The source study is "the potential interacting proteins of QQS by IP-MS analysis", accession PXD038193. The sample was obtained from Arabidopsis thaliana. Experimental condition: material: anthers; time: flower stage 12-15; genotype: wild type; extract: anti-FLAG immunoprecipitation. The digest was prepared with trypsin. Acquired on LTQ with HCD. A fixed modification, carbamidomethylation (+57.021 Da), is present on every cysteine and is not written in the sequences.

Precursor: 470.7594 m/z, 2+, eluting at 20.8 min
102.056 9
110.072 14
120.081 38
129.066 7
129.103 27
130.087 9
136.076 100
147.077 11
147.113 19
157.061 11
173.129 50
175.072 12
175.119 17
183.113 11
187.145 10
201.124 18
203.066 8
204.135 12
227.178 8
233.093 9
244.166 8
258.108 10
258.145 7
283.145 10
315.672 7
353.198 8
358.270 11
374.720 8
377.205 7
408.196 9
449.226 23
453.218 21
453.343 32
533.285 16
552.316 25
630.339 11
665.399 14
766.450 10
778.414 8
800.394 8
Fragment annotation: {"175.119": "y1", "552.316": "y4", "665.399": "y5", "766.450": "y6", "175.072": "b2", "374.720": "y6-H2O 2+", "157.061": "b2-H2O", "258.108": "b3-H2O", "147.077": "a2", "136.076": "imm Y"}
Peptide candidates:
1. SSTLTYLR	98%
Bonds covered: 4 of 7
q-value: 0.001
Residues whose order the peaks leave open: T5-L7